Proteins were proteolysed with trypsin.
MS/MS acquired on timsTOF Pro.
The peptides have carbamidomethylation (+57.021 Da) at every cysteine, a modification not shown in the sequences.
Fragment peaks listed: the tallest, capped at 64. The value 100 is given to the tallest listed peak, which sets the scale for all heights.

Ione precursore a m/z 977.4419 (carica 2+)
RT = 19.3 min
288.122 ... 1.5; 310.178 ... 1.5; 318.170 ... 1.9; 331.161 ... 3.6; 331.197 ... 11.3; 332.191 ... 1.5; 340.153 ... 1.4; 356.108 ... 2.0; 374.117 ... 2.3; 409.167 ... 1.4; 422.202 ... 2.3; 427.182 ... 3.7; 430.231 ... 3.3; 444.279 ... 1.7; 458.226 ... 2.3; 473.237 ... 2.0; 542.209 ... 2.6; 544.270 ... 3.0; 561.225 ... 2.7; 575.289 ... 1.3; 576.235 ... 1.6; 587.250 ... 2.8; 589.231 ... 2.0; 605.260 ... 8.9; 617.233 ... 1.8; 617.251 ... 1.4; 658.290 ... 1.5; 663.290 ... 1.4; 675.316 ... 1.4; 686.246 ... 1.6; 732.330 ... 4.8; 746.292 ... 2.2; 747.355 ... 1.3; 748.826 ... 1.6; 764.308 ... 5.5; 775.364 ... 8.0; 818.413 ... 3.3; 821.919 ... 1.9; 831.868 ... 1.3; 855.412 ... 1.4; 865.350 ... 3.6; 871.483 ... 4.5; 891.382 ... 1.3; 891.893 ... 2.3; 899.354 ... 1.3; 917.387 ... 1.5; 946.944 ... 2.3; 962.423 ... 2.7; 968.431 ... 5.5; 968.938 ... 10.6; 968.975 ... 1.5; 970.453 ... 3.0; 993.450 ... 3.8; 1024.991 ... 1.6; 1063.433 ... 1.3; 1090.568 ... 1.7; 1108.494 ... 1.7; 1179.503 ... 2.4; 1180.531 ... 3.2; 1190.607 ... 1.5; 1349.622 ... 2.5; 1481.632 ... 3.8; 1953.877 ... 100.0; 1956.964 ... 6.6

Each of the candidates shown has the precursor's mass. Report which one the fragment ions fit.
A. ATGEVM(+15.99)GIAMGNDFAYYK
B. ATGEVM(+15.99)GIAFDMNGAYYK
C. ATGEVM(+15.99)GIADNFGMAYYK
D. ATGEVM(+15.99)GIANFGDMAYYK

Candidate C: ATGEVM(+15.99)GIADNFGMAYYK. Matched ions (b and y): 13 for A, 13 for B, 15 for C and 13 for D.

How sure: very high, 99%
Matched peaks: 310.178 -> y2, 430.231 -> a5, 458.226 -> b5, 473.237 -> y3, 544.270 -> y4, 587.250 -> b6-H2O, 605.260 -> b6, 658.290 -> y5-NH3, 675.316 -> y5, 732.330 -> y6, 748.826 -> y13++, 775.364 -> b8, 891.382 -> y16++, 968.431 -> p-H2O++, 968.938 -> p-NH3++, 993.450 -> y8, 1108.494 -> y9, 1179.503 -> y10, 1349.622 -> y12, 1481.632 -> b15, 1953.877 -> p
Looks chimeric with: EEDVSGFTSMGLEQLPSK/2 at m/z 977.46, with 331.197 -> y3, 374.117 -> b3, 444.279 -> y4, 764.308 -> b7, 865.350 -> b8, 871.483 -> y8, 1190.607 -> y11